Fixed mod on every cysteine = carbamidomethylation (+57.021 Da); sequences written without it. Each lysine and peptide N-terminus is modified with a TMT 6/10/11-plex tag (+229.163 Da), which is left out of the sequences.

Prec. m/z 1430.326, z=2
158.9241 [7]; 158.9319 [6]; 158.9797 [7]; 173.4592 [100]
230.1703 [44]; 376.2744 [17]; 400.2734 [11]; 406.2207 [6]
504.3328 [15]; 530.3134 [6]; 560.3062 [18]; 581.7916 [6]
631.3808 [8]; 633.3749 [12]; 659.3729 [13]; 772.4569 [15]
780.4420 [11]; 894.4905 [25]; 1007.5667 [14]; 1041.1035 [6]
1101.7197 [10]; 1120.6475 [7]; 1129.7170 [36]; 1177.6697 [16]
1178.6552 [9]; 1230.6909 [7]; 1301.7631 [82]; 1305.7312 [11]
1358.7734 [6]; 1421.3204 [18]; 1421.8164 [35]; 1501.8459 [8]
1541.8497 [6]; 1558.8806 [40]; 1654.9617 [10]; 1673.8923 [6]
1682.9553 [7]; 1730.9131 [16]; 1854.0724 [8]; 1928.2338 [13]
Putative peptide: AVCVLKGDGPVQGIINFEQK (confidence 0.99)
Modified residues: only the fixed ones; Molecular formula: C120[13C]12H218N29[15N]3O35S; Calculated monoisotopic mass: 2858.6297 Da; Share of listed intensity explained: 77%; Cleavages seen: 17 of 19; Protein match: Superoxide dismutase [Cu-Zn] (SOD1, P00441); Protein's organism: Homo sapiens; Observed mass: 2858.637 Da
Peak assignments: 230.1703 [whole tag], 376.2744 [y1], 400.2734 [b2], 504.3328 [y2], 530.3134 [internal KGD], 560.3062 [b3], 631.3808 [a4], 633.3749 [y3], 659.3729 [b4], 772.4569 [b5], 780.4420 [y4], 894.4905 [y5], 1007.5667 [y6], 1101.7197 [a6], 1120.6475 [y7], 1129.7170 [b6], 1177.6697 [y8], 1178.6552 [b18++], 1230.6909 [y18++], 1301.7631 [b8], 1305.7312 [y9], 1358.7734 [b9], 1421.3204 [parent-H2O++], 1421.8164 [parent-NH3++], 1501.8459 [y11], 1541.8497 [y12-NH3], 1558.8806 [y12], 1654.9617 [a12], 1673.8923 [y13], 1682.9553 [b12], 1730.9131 [y14]

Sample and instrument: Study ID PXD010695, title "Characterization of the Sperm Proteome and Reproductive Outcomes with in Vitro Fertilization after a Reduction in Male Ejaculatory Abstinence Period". Species sampled: Homo sapiens. Sample conditions: material: sperm from semen; clinical group: normal. The sample was digested using trypsin. MS instrument: Orbitrap Fusion | fragmentation: HCD.